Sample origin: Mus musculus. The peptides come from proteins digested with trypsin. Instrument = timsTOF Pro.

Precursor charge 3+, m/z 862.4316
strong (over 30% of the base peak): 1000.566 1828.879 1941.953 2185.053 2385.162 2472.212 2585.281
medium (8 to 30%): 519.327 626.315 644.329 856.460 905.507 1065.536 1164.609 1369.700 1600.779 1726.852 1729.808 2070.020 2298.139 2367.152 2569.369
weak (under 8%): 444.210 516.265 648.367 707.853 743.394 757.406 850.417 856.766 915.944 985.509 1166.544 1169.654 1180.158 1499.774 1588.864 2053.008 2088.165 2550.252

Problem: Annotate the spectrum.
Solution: y4 519.327, y5 +E 648.367, y8 +GSI 905.507, y9 +C(cam) 1065.536, y10 +V 1164.609, y12++ +SY 707.853, y14 +GE 1600.779, y15 +E 1729.808, y16 +V 1828.879, y17 +L 1941.953, y18 +Q 2070.020, y19 +D 2185.053, y20 +L 2298.139, y21 +S 2385.162, y22 +S 2472.212, b5 516.265, b6 +Q 644.329, b7 +L 757.406, b9 +VE 985.509, y18-NH3 2053.008, y21-H2O 2367.152, b6-H2O 626.315, precursor-NH3+++ 856.766, precursor 2585.281, internal-SLDQ 444.210

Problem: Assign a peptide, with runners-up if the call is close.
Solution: ISSLDQLVEGESYVC(cam)GSIEPFKK
Conf.: 0.99

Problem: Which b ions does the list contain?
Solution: b5, b6, b7 and b9.

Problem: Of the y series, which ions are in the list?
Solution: y4, y5, y8, y9, y10, y12, y14, y15, y16, y17, y18, y19, y20, y21 and y22.

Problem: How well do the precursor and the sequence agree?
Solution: Expected m/z 862.4316; deviation 0.0 ppm.

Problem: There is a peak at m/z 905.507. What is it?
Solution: The signal at m/z 905.507 corresponds to y8, namely the last 8 residues (GSIEPFKK), charge 1+.